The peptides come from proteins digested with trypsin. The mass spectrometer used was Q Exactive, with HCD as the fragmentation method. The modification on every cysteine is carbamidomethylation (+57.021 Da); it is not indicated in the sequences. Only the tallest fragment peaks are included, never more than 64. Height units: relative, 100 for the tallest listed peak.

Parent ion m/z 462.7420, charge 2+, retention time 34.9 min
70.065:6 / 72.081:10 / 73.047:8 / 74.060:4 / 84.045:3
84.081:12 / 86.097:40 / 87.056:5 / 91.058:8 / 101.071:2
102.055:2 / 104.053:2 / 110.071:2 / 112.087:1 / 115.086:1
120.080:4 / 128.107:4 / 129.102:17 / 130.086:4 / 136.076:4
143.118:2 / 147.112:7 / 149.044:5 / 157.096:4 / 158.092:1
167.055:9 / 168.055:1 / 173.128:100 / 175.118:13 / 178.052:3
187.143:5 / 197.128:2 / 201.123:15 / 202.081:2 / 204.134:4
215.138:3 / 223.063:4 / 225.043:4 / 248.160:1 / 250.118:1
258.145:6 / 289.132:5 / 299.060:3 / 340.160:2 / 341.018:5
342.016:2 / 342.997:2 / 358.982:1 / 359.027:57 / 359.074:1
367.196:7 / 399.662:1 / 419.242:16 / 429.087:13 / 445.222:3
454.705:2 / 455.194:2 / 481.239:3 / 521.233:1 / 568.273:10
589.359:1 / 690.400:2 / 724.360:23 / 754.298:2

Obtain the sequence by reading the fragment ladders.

Precursor m/z 462.7420 at 2+ works out to 923.469 Da neutral mass.

The y series is read from the C-terminus and starts from water plus a proton (19.018):
y1 147.112: +128.094 = K
y2 204.134: +57.022 = G
y3 367.196: +163.062 = Y
y4 481.239: +114.043 = N
y5 568.273: +87.034 = S
y 724.360: +156.087 = a gap that may be R, or G + V (this step gives no order)
The gap from the last y ion to the whole peptide (MH+) is 200.12, which corresponds to a gap that may be L/I + S, or T + V (this step gives no order)

b ladder, read from the N-terminal end, beginning with a proton (1.007):
b2 201.123: +200.116 = a gap that may be L/I + S, or T + V (this step gives no order)
b3 258.145: +57.022 = G

b 258.145 plus y 568.273 differs from the neutral mass plus two protons by 99.07 = V

Result: {200.116}GVSNYGK, incomplete where a mass is shown.

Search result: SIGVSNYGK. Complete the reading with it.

200.116 = SI (calculated 200.116)
Whole peptide: calculated 923.471 Da, measured 923.469.

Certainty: 99%
Identified fragments: a2 (173.128), imm L/I (86.097), y7 (724.360), y1-H2O (129.102), b2 (201.123), imm K-NH3 (84.081), imm V (72.081), y5 (568.273), y1 (147.112), y3 (367.196), b3 (258.145), imm N (87.056), y2 (204.134), y1-NH3 (130.086), imm Y (136.076), internal GV (157.096), y4 (481.239), internal SN (202.081)